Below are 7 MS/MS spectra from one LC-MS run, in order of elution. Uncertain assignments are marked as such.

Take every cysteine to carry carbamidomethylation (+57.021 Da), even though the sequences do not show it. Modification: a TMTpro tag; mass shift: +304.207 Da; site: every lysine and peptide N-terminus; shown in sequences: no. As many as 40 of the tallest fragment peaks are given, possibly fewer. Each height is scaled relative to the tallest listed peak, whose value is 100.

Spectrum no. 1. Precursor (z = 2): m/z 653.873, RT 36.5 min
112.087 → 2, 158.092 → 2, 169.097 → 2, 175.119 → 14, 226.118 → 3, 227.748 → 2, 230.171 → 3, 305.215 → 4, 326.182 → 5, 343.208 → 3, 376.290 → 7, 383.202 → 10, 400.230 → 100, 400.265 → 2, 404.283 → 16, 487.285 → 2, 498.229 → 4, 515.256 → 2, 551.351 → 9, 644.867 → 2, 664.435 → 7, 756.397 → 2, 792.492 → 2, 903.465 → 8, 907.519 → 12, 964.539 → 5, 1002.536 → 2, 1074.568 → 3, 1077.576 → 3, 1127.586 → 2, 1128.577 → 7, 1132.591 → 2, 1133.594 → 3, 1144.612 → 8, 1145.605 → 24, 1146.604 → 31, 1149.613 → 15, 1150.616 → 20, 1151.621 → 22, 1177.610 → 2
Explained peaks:
ion	m/z
y(1)	175.12
y(3)	343.21
y(4)	400.23
y(5)	515.26
y(7)	756.40
y(8)	903.47
b(1)	404.28
b(2)	551.35
b(3)	664.44
b(4)	792.49
b(5)	907.52
b(6)	964.54
y(1)-NH3	158.09
y(3)-NH3	326.18
y(4)-NH3	383.20
y(5)-NH3	498.23
a(1)	376.29
p-H2O++	644.87
internal-PA	169.10
internal-GPA	226.12
Imm-R-NH3	112.09
whole tag	305.22
Call: VFLQDGPAR
Posterior probability: 0.99
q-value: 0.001 | Organism: Homo sapiens

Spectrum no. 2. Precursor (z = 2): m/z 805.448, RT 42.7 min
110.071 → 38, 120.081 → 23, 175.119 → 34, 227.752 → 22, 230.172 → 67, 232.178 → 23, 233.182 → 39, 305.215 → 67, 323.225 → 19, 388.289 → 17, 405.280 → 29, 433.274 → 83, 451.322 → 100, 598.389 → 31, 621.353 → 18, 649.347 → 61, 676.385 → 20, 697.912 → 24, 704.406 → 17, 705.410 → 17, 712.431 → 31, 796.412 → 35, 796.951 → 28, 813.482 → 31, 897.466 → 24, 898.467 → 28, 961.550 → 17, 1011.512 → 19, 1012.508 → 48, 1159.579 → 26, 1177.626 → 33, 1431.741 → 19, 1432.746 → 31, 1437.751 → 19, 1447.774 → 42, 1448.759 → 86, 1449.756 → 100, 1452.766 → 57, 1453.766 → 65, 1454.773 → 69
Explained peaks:
ion	m/z
y(1)	451.32
y(2)	598.39
y(3)	712.43
y(4)	813.48
b(1)	433.27
b(3)	649.35
b(4)	796.41
b(5)	897.47
b(6)	1011.51
a(1)	405.28
a(3)	621.35
Imm-F	120.08
whole tag	305.22
b(5) isotope	898.47
b(6) isotope	1012.51
Call: QSEFTNFK with an M+1 precursor
Posterior probability: 0.99
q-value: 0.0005 | Organism: Homo sapiens

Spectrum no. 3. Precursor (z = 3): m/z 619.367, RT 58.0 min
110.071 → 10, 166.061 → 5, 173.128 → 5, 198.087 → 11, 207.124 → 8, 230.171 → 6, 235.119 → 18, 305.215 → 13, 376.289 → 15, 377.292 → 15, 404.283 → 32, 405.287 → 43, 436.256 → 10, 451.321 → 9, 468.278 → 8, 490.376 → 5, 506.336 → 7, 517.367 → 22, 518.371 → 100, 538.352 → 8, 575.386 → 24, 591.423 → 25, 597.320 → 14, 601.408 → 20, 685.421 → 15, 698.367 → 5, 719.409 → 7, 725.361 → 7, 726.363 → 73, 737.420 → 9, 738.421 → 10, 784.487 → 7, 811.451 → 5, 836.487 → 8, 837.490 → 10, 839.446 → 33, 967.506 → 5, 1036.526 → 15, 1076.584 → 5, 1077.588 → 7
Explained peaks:
ion	m/z
y(1)	451.32
y(2)	538.35
y(3)	685.42
y(4)	784.49
b(1)	436.26
b(4)	737.42
b(5)	836.49
b(4)-H2O	719.41
Imm-H	110.07
whole tag	305.22
b(4) isotope	738.42
b(5) isotope	837.49
Call: MVTTVPHVFSK with an M+2 precursor
Posterior probability: 0.90
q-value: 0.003 | Organism: Homo sapiens

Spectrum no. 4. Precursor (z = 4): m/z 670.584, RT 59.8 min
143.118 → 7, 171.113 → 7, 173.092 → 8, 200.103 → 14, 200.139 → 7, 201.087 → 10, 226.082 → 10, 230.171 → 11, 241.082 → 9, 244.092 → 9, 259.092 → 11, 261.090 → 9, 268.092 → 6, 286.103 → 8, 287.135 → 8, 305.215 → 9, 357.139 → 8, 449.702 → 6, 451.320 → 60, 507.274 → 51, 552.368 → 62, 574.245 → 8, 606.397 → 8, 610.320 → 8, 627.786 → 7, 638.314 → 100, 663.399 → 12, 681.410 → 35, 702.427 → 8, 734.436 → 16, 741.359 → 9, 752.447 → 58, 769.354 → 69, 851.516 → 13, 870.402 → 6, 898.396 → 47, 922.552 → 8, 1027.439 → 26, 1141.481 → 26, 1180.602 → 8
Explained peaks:
ion	m/z
y(1)	451.32
y(2)	552.37
y(3)	681.41
y(4)	752.45
y(5)	851.52
y(6)	922.55
b(2)	507.27
b(3)	638.31
b(4)	769.35
b(5)	898.40
b(6)	1027.44
b(7)	1141.48
y(3)-H2O	663.40
y(4)-H2O	734.44
a(3)	610.32
a(4)	741.36
a(5)	870.40
internal-AV-CO	143.12
internal-AV	171.11
internal-AE-CO	173.09
internal-AQ	200.10
internal-AE	201.09
internal-EN-H2O	226.08
internal-EE-H2O	241.08
internal-EN	244.09
internal-EE	259.09
internal-ME	261.09
internal-SAQ	287.14
whole tag	305.22
Call: SDMMEENIDTSAQAVAETK with an M+1 precursor
Posterior probability: 0.98
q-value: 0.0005 | Organism: Homo sapiens

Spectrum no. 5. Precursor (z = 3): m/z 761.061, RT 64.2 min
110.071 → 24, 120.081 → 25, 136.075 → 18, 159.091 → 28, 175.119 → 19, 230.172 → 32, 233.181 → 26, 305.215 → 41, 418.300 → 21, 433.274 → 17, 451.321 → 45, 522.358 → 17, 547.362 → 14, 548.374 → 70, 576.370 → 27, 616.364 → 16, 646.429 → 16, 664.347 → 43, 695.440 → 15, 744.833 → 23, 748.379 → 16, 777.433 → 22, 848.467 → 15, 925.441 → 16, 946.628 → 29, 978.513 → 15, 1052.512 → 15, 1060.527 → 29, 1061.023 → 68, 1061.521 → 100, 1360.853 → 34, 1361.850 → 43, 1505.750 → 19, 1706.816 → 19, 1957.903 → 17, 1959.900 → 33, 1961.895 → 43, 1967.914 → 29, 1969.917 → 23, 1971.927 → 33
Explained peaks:
ion	m/z
y(1)	451.32
y(2)	548.37
y(3)	695.44
b(3)	664.35
b(4)	777.43
b(5)	848.47
Imm-F	120.08
whole tag	305.22
Call: TEEIAEEEETVFPK, carrying a sodium ion in place of a proton (+21.982 Da) at an undetermined site
Posterior probability: 0.40

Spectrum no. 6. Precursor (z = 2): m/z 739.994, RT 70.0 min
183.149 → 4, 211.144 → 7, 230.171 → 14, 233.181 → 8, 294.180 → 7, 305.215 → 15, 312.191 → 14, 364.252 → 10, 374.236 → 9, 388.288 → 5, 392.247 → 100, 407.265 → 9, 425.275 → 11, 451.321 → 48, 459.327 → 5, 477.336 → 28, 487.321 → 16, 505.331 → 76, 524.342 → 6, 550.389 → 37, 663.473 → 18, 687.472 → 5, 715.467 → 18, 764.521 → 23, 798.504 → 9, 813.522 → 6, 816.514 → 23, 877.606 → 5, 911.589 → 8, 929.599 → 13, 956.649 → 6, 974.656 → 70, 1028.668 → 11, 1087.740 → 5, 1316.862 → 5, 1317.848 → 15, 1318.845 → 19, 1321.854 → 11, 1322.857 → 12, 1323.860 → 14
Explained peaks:
ion	m/z
y(1)	451.32
y(2)	550.39
y(3)	663.47
y(4)	764.52
y(5)	877.61
y(6)	974.66
y(7)	1087.74
b(1)	392.25
b(2)	505.33
b(4)	715.47
b(5)	816.51
b(6)	929.60
b(7)	1028.67
y(6)-H2O	956.65
b(2)-H2O	487.32
b(5)-H2O	798.50
b(6)-H2O	911.59
a(1)	364.25
a(2)	477.34
a(4)	687.47
internal-IP-CO	183.15
internal-IP	211.14
internal-PLT-H2O	294.18
internal-PLT	312.19
internal-IPLT	425.28
internal-PLTIV	524.34
whole tag	305.22
Call: SIPLTIVK
Posterior probability: 0.99
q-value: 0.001 | Organism: Homo sapiens | Specificity: one end was not made by the enzyme

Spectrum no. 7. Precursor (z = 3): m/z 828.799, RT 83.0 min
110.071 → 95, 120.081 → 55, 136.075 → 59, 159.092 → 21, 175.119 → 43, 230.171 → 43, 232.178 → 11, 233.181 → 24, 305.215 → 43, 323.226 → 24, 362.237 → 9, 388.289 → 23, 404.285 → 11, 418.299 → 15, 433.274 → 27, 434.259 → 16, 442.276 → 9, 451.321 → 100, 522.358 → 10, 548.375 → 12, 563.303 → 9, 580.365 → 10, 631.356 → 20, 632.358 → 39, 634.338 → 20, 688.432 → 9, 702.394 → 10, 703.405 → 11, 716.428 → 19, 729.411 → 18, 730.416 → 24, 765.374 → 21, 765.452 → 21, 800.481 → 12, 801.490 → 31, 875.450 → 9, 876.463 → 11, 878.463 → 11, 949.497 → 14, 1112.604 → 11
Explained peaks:
ion	m/z
y(1)	451.32
b(1)	434.26
b(2)	563.30
b(3)	634.34
b(4)	765.37
b(5)	878.46
b(6)	949.50
Imm-Y	136.08
whole tag	305.22
Call: EEAMIAYVEEMKK with an M+1 precursor
Posterior probability: 0.99
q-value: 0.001 | Organism: Homo sapiens

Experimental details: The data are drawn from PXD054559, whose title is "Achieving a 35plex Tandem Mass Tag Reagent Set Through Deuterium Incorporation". The sample was taken from Homo sapiens. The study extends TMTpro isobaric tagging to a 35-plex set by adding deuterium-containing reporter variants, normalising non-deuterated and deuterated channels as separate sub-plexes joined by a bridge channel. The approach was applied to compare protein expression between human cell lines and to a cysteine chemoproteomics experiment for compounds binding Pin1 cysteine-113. Cell lysis in 8 M urea/EPPS, reduction (TCEP), alkylation (iodoacetamide), chloroform-methanol precipitation, Lys-C/trypsin digestion, TMTpro/TMTproD labelling with bridge channel, pooling, Sep-Pak desalting; Orbitrap Exploris 480 / Eclipse LC-MS/MS. Protein digestion was performed with trypsin. Spectra were acquired by HCD fragmentation.